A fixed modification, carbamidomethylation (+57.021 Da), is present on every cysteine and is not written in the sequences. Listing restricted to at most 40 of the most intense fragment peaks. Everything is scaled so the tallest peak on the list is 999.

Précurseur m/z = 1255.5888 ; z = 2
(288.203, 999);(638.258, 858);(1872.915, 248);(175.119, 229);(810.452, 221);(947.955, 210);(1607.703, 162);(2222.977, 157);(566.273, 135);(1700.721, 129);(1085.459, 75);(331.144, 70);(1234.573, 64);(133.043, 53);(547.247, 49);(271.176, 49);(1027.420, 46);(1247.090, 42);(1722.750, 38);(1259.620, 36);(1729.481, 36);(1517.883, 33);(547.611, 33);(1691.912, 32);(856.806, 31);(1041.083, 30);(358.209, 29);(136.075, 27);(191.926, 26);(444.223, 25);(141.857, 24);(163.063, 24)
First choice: GICVADPYEVTVMQDFFIDLR with a sodium ion in place of a proton (+21.982 Da); the site is not settled
Est. probability: 40%
Other candidates: something unlisted - 60%
Precursor neutral mass: 2509.163 Da
Peak labels: C(cam) immonium = 133.043, Y immonium = 136.075, y1 = 175.119, y2-17 = 271.176, y2 = 288.203, b3 = 331.144, b6 = 638.258, y6 = 810.452, b9 = 1027.420, b15 = 1700.721, y15 = 1872.915, b19 = 2222.977

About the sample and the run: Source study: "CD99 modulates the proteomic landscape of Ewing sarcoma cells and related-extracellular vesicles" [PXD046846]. Derived from Homo sapiens. Sample details: strain: TC-71; material: extracellular vesicles from cell culture medium; health: Ewing sarcoma; medium: IMDM with 10% vesicle-depleted fetal bovine serum; time: 24 h conditioning; extract: RIPA lysate, tryptic digest. Digested with trypsin. The instrument in this experiment was Q Exactive.